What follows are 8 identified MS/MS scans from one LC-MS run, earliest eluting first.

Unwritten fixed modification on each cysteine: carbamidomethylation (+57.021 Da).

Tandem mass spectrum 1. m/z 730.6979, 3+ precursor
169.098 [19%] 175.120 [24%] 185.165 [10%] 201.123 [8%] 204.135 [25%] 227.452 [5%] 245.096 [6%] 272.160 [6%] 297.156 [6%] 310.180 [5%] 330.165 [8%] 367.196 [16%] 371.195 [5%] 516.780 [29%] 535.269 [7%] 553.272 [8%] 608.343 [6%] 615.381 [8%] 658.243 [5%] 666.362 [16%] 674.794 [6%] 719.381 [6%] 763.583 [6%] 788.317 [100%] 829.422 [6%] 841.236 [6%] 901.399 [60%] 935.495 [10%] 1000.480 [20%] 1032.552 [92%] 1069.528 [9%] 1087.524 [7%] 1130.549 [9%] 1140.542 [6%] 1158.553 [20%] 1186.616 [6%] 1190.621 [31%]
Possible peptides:
  TRDDQGDIVSAPAQQQIYGK: 90%
Chemical formula: C92H148N28O34 | Precursor mass error: +0.3 ppm | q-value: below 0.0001
Fragment assignments:
- 169.098: internal AP
- 204.135: y2
- 297.156: internal PAQ
- 367.196: y3
- 516.780: y9(2+)
- 553.272: internal PAQQQ
- 608.343: y5
- 666.362: internal PAQQQI
- 719.381: y6-NH3
- 788.317: b7
- 901.399: b8
- 935.495: y8
- 1000.480: b9
- 1032.552: y9
- 1130.549: a11
- 1140.542: b11-H2O
- 1158.553: b11
- 1190.621: y11

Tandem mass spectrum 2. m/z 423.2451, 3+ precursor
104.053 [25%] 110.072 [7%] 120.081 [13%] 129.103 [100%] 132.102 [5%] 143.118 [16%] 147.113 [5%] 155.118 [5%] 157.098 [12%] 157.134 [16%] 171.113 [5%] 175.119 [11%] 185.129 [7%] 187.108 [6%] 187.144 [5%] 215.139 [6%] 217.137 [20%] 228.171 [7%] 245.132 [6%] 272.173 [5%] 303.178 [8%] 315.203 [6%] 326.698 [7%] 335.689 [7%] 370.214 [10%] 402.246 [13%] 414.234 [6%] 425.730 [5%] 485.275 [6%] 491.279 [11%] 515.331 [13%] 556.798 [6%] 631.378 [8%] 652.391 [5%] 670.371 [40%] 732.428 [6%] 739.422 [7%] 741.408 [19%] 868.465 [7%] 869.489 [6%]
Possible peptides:
  IADVKAPGIMPR: 99%
Chemical formula: C56H98N16O15S | Precursor mass error: +1.3 ppm | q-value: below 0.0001 | Protein match: ATP synthase subunit alpha (atpA, A1B8N8) | Residues: 128-139
Fragment assignments:
- 104.053: M immonium
- 157.134: a2
- 175.119: y1
- 185.129: b2
- 272.173: y2
- 335.689: y6(2+)
- 414.234: internal ADVK
- 670.371: y6
- 741.408: y7

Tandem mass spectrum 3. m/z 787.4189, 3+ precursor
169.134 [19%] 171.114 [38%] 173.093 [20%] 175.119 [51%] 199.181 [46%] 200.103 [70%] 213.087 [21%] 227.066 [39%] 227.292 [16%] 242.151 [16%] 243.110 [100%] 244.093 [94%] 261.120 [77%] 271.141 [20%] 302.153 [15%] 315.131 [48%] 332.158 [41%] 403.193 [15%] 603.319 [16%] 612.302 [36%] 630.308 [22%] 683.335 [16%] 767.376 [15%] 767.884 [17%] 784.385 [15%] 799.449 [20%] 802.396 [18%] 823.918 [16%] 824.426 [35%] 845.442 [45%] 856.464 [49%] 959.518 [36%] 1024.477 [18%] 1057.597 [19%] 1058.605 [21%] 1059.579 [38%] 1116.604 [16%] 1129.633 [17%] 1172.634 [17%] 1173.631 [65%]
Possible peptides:
  ATGESALATPDYKVEIIVVAAQN: 90%
Chemical formula: C104H170N26O36 | Precursor mass error: +3.3 ppm | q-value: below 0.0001 | Protein match: Endoribonuclease L-PSP (Pden_3910, A1B8Y2) | Residues: 94-116
Fragment assignments:
- 173.093: b2
- 242.151: internal VAA
- 243.110: y2-H2O
- 244.093: y2-NH3
- 261.120: y2
- 271.141: internal AAQ
- 315.131: y3-NH3
- 332.158: y3
- 403.193: y4
- 612.302: b7-H2O
- 630.308: b7
- 683.335: b8-H2O
- 767.376: b15(2+)
- 767.884: b15(2+) M+1
- 784.385: b9-H2O
- 802.396: b9
- 823.918: b16(2+)

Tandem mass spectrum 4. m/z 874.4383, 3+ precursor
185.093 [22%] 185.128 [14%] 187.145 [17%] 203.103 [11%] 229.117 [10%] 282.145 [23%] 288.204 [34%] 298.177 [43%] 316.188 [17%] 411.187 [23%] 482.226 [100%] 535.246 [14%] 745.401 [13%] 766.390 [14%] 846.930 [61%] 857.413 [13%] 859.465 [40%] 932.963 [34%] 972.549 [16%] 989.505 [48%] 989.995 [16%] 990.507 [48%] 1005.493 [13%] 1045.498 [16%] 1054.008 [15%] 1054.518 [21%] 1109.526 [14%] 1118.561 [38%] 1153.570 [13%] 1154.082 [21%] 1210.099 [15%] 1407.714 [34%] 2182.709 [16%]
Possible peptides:
  TTLAQELGDARPSLYLDLESSADR: 90%
Chemical formula: C111H181N31O42 | Precursor mass error: -1.9 ppm | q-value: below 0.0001 | Protein match: ATP-binding protein (Pden_3833, A1B8Q5) | Residues: 32-55
Fragment assignments:
- 185.093: b2-H2O
- 203.103: b2
- 298.177: b3-H2O
- 316.188: b3
- 535.246: y5
- 846.930: y15(2+)
- 932.963: y17(2+)
- 989.505: y18(2+)
- 1005.493: y9
- 1045.498: y19-NH3(2+)
- 1054.008: y19(2+)
- 1054.518: y19(2+) M+1
- 1109.526: y20-NH3(2+)
- 1153.570: y21(2+)
- 1154.082: y21(2+) M+1
- 1210.099: y22(2+)

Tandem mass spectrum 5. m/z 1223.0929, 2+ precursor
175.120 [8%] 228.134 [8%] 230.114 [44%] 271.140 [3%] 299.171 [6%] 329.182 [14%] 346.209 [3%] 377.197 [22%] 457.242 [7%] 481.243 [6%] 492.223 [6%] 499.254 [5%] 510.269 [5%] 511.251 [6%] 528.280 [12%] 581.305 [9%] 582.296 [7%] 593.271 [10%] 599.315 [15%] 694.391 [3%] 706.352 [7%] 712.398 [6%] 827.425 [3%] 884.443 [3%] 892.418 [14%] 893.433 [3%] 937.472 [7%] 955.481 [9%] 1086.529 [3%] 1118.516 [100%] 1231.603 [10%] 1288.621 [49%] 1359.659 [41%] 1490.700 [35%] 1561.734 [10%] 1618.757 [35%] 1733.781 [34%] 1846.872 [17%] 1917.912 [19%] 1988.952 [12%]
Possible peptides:
  TQVQAALDGAMAGLPEGELTDAMR: 99%
Chemical formula: C101H169N29O37S2 | Precursor mass error: +1.5 ppm | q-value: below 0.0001 | Protein match: Geranylgeranyl diphosphate synthase (Pden_0399, A1AZ19) | Residues: 10-33
Fragment assignments:
- 175.120: y1
- 228.134: internal QV
- 230.114: b2
- 271.140: internal QAA
- 299.171: internal VQA
- 329.182: b3
- 377.197: y3
- 457.242: b4
- 492.223: y4
- 510.269: b5-H2O
- 511.251: b5-NH3
- 528.280: b5
- 581.305: b6-H2O
- 582.296: b6-NH3
- 593.271: y5
- 599.315: b6
- 694.391: b7-H2O
- 706.352: y6
- 712.398: b7
- 827.425: b8
- 884.443: b9
- 892.418: y8
- 937.472: b10-H2O
- 955.481: b10
- 1086.529: b11
- 1118.516: y10
- 1231.603: y11
- 1288.621: y12
- 1359.659: y13
- 1490.700: y14
- 1561.734: y15
- 1618.757: y16
- 1733.781: y17
- 1846.872: y18
- 1917.912: y19
- 1988.952: y20

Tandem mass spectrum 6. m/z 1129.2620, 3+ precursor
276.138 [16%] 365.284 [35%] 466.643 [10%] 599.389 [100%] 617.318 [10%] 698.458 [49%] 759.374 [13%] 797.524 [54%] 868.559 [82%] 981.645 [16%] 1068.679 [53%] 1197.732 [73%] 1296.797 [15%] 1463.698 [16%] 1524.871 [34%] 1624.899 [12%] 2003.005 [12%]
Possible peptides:
  M(+15.99)KPPFPAGAGLYGCPTTVNNVESIAVVPTILR: 90%
Chemical formula: C152H245N39O44S2 | Precursor mass error: +2.0 ppm | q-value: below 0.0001 | Protein match: NADH-quinone oxidoreductase chain 1 (nqo1, P29913) | Residues: 192-223
Fragment assignments:
- 276.138: b2
- 599.389: y5
- 617.318: b5
- 698.458: y6
- 797.524: y7
- 868.559: y8
- 981.645: y9
- 1068.679: y10
- 1197.732: y11
- 1296.797: y12
- 1463.698: b14
- 1524.871: y14

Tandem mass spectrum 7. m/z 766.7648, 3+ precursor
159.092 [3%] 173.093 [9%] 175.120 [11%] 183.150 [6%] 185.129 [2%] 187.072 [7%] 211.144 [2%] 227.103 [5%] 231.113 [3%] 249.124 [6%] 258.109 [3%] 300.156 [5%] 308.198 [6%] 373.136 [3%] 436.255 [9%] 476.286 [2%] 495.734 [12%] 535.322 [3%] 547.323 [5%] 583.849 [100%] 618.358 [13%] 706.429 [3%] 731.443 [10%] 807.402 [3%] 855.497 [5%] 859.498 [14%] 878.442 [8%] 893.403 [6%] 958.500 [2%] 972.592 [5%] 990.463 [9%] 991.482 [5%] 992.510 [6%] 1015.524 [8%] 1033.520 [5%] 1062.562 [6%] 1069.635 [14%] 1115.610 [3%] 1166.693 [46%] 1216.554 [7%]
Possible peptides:
  TAIGTFGGSLAGVPPIQLAATVTR: 90%
Chemical formula: C103H172N28O31 | Precursor mass error: -0.8 ppm | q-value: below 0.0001 | Protein match: Acetyl-CoA acetyltransferase (Pden_2663, A1B5F6) | Residues: 14-37
Fragment assignments:
- 173.093: b2
- 175.120: y1
- 183.150: internal PI-CO
- 185.129: internal AI
- 211.144: internal PI
- 231.113: internal TF-H2O
- 249.124: internal TF
- 308.198: internal PPI
- 436.255: internal PPIQ
- 476.286: y4
- 535.322: y10(2+)
- 547.323: y5
- 583.849: y11(2+)
- 618.358: y6
- 731.443: y7
- 859.498: y8
- 958.500: b11-H2O
- 972.592: y9
- 1015.524: b12-H2O
- 1033.520: b12
- 1069.635: y10
- 1166.693: y11
Likely co-fragmented peptide: GELFGPGNAQLPEPPMLMMDR (3+), giving b2 187.072, b3 300.156, y7 893.403, y8 990.463, y10 1216.554

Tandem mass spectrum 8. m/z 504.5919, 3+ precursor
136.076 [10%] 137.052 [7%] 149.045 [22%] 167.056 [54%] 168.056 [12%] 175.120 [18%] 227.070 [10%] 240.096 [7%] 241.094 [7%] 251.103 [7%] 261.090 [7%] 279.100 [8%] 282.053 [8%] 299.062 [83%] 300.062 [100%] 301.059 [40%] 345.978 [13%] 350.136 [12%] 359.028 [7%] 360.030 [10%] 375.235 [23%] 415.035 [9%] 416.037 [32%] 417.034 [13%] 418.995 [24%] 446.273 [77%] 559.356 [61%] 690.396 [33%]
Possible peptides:
  YDAIMEVMLASLR: 99%
Chemical formula: C66H110N16O20S2 | Precursor mass error: +1.0 ppm | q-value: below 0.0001 | Protein match: Lysine--tRNA ligase (lysS, A1B1N2) | Residues: 164-176
Fragment assignments:
- 136.076: Y immonium
- 175.120: y1
- 251.103: a2
- 261.090: b2-H2O
- 279.100: b2
- 350.136: b3
- 375.235: y3
- 446.273: y4
- 559.356: y5
- 690.396: y6

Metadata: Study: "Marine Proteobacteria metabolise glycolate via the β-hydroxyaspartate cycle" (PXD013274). Derived from Paracoccus denitrificans PD1222. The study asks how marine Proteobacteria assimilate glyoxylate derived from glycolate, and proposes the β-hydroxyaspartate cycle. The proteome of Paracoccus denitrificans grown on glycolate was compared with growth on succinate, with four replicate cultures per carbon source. The sample: strain: PD1222; material: cells; time: mid-exponential phase; extract: SDS lysate, tryptic peptides (SP3). Enzymatic digestion was performed using trypsin. Acquisition instrument: Q Exactive.